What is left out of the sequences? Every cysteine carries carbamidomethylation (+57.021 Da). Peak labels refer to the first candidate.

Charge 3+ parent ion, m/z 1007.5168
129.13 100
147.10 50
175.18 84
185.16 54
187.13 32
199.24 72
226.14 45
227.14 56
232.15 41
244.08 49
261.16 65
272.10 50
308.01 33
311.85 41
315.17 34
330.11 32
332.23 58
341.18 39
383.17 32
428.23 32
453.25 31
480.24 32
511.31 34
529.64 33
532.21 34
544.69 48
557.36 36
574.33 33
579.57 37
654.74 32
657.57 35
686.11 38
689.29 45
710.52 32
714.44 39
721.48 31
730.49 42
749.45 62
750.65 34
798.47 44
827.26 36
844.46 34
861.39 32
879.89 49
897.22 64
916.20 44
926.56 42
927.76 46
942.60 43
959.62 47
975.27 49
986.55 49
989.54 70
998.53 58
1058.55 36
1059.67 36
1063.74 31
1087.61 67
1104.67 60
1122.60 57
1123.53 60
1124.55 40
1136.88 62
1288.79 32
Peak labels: 147.10 -> y1; 261.16 -> y2; 332.23 -> y3; 574.33 -> y5; 844.46 -> y8; 1087.61 -> y11; 861.39 -> y17++; 1136.88 -> y22++; 227.14 -> b2; 749.45 -> b7; 1058.55 -> b10; 686.11 -> b13++; 1288.79 -> b25++; 129.13 -> y1-H2O; 199.24 -> a2; 959.62 -> b9 or y9
Ranked matches:
- ILAEANHPLVIQAETM(+15.99)DAGADKAAELANK, secure
Modified residues: oxidation on M16
Elemental formula: C129H214N36O45S
Monoisotopic mass: 3019.5285 Da
Explained intensity: 29%
Backbone bonds with an ion: 12 of 28
Organism: Mycolicibacterium smegmatis
Residues the ladder does not order: A3-H7, P8-V10, I11-Q12, E14-A18, G19-D21, K22-A24

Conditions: Taxonomy: Mycolicibacterium smegmatis. Proteolysis: trypsin. Recorded on Orbitrap Fusion. The fragment scans are low resolution (about ±0.5 m/z).